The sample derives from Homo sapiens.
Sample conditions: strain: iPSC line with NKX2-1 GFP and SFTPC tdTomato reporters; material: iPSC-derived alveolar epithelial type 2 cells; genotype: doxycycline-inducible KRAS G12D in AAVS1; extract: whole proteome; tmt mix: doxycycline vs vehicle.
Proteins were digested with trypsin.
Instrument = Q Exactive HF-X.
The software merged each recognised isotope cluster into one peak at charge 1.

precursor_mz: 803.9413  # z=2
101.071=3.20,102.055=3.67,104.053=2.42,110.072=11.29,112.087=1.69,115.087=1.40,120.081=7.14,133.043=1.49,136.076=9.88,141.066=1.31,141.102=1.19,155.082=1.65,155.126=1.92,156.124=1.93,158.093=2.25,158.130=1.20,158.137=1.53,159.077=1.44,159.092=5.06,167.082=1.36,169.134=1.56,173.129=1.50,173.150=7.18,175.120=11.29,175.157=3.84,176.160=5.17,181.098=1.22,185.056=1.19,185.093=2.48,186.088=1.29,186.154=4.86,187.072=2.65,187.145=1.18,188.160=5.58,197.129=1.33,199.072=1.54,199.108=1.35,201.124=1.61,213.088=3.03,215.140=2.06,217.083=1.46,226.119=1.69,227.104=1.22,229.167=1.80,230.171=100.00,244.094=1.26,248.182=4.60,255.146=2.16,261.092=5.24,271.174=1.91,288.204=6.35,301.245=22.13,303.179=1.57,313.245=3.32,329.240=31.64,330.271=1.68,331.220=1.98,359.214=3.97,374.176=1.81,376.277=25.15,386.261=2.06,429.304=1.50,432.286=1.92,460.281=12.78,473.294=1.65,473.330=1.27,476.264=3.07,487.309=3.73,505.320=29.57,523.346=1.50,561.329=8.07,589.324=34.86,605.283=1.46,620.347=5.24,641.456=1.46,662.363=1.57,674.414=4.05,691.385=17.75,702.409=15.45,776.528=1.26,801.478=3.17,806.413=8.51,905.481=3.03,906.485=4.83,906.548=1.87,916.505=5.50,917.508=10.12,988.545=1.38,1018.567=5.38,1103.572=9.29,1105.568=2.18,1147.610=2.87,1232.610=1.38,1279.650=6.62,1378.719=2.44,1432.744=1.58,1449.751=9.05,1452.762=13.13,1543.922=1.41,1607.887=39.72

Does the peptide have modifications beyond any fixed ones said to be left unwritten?
Yes, the peptide is modified: a TMT 6/10/11-plex tag on the N-terminus and a TMT 6/10/11-plex tag on K10.

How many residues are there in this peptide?
10 amino acid residues.

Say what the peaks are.
376.277 [y1+ +K(tmt)]; 505.320 [y2+ +E]; 620.347 [y3+ +D]; 691.385 [y4+ +A]; 806.413 [y5+ +D]; 905.481 [y6+ +V]; 1018.567 [y7+ +I]; 1147.610 [y8+ +E]; 329.240 [b1+ +(tmt)-V]; 460.281 [b2+ +M]; 589.324 [b3+ +E]; 702.409 [b4+ +I]; 801.478 [b5+ +V]; 916.505 [b6+ +D]; 487.309 [y2-H2O+]; 301.245 [a1+]; 432.286 [a2+]; 561.329 [a3+]; 674.414 [a4+]; 374.176 [internal MEI]; 102.055 [imm E]; 104.053 [imm M]; 230.171 [intact tag]

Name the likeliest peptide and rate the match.
(tmt)-VMEIVDADEK(tmt) (prob. 0.99)

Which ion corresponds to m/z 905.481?
m/z 905.481 = y6+; the last 6 residues (VDADEK), charge 1+.

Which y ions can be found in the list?
y1, y2, y3, y4, y5, y6, y7 and y8.